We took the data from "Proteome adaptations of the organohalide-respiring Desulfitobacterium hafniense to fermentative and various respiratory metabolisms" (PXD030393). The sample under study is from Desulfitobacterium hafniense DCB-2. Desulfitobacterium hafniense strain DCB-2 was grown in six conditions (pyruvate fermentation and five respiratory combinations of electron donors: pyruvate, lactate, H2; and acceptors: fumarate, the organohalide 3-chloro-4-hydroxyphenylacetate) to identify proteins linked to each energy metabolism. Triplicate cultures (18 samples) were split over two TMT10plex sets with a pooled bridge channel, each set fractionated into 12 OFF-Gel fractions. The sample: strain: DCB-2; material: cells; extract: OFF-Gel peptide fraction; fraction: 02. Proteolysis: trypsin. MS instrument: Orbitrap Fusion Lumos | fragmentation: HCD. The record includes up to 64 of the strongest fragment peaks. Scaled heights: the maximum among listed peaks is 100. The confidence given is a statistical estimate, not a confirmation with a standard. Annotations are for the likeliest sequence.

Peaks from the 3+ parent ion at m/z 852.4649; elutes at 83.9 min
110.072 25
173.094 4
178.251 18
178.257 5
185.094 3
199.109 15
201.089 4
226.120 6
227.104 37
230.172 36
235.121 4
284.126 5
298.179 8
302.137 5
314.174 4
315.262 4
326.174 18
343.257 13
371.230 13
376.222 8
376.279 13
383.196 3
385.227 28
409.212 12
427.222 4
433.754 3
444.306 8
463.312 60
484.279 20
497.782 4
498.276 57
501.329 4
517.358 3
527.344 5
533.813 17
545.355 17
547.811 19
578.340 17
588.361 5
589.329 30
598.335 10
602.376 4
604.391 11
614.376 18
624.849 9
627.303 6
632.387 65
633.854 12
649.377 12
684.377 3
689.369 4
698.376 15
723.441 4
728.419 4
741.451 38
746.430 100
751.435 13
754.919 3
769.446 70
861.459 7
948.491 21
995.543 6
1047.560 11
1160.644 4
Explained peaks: y(5) = 746.43 | b(5) = 769.45 | b(4) = 632.39 | y(2) = 463.31 | b(7)²⁺ = 498.28 | a(5) = 741.45 | internal PQ[+0.9840] = 227.10 | intact tag = 230.17 | b(9)-H2O²⁺ = 589.33 | b(5)²⁺ = 385.23 | immonium H = 110.07 | y(7) = 948.49 | b(8)²⁺ = 547.81 | b(4)-H2O = 614.38 | internal PQ[+0.9840]V = 326.17 | y(3) = 578.34 | b(3) = 545.36 | internal PQ[+0.9840]-CO = 199.11 | b(11)²⁺ = 698.38 | y(1) = 376.28 | b(5)-H2O = 751.44 | b(1) = 343.26 | y(4) = 649.38 | b(10)²⁺ = 633.85 | a(4) = 604.39 | y(8) = 1047.56 | b(9)²⁺ = 598.34 | b(10)-H2O²⁺ = 624.85 | b(5)-H2O²⁺ = 376.22 | b(2) = 444.31 | y(6) = 861.46 | b(7) = 995.54 | internal PQ[+0.9840]VTAE = 627.30 | internal DPA = 284.13 | b(3)-H2O = 527.34 | internal TAE = 302.14 | a(1) = 315.26 | b(11)-H2O²⁺ = 689.37 | internal TA = 173.09 | internal PQ[+0.9840]VT = 427.22 | internal HP = 235.12 | internal AE = 201.09 | y(9) = 1160.64 | y(5)-H2O = 728.42 | internal AEL = 314.17 | b(12)²⁺ = 754.92 | a(3) = 517.36 | b(6)²⁺ = 433.75
Top hit: [+229.1629]-LTTSHPQ[+0.9840]VTAELVSDPADSK[+229.1629] (near certain)
PTMs: a TMT 6/10/11-plex tag on the N-terminus, deamidation on Q7 and a TMT 6/10/11-plex tag on K20 | Elemental formula: C105[13C]8H185N25[15N]2O39 | Calculated mass: 2554.3532 Da | Mass error: +7.7 ppm | Share of listed intensity explained: 87% | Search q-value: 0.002 | Protein: Putative cell wall binding repeat 2-containing protein (Dhaf_4483, B8FWI6) | Residues: 564-583 | Protein's organism: Desulfitobacterium hafniense | Measured neutral mass: 2554.373 Da | Residues the ladder does not order: none